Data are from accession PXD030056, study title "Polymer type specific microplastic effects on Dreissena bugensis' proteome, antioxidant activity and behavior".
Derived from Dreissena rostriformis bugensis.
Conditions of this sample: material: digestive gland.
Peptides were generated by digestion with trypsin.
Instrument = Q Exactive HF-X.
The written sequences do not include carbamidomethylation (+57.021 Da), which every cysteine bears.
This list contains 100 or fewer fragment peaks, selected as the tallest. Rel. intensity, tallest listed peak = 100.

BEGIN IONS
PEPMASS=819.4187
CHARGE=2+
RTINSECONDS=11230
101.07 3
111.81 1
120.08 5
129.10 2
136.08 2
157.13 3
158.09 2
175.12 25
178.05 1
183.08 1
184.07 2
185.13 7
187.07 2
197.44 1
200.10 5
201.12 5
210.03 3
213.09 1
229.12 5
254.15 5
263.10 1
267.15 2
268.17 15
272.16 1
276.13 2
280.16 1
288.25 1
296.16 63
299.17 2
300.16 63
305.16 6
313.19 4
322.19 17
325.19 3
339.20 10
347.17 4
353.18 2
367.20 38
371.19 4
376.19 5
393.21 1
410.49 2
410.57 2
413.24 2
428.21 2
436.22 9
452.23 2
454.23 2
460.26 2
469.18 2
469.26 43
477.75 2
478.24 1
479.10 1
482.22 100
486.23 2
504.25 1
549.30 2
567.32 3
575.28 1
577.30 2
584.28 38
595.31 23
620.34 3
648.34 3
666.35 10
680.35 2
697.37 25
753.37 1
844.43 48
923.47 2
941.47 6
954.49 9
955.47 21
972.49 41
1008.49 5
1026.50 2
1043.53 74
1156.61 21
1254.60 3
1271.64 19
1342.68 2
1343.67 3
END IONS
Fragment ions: 175.12 y1 +R | 322.19 y2 +F | 469.26 y3 +F | 584.28 y4 +D | 697.37 y5 +I | 844.43 y6 +F | 972.49 y7 +Q | 1043.53 y8 +A | 1156.61 y9 +L | 1271.64 y10 +D | 1342.68 y11 +A | 183.08 b2 +(pyro)-QA | 296.16 b3 +L | 367.20 b4 +A | 482.22 b5 +D | 595.31 b6 +L | 666.35 b7 +A | 941.47 b9 +QF | 158.09 y1-NH3 | 305.16 y2-NH3 | 452.23 y3-NH3 | 954.49 y7-H2O | 955.47 y7-NH3 | 477.75 y7-H2O++ | 478.24 y7-NH3++ | 1026.50 y8-NH3 | 577.30 b6-H2O | 648.34 b7-H2O | 923.47 b9-H2O | 268.17 a3 | 339.20 a4 | 454.23 a5 | 567.32 a6 | 157.13 internal-AL-CO | 185.13 internal-AL | 187.07 internal-AD | 200.10 internal-AQ | 201.12 internal-DL-CO | 229.12 internal-DL | 263.10 internal-DF | 276.13 internal-QF | 300.16 internal-LAD | 313.19 internal-LAQ | 347.17 internal-AQF | 371.19 internal-ALAD | 376.19 internal-FID | 413.24 internal-LADL | 428.21 internal-DLAQ | 460.26 internal-LAQF | 504.25 internal-QFID | 101.07 Q immonium | 120.08 F immonium
Candidates, best first:
* (pyro)-QALADLAQFIDFFR (prob. 99%)
Modified residues: cyclisation to pyroglutamate on the N-terminus; Formula: C78H112N18O21; Explained intensity: 92%; Bond coverage: 12 of 13; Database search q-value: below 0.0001; Observed mass: 1636.823 Da; Order taken from the database: Q1-A2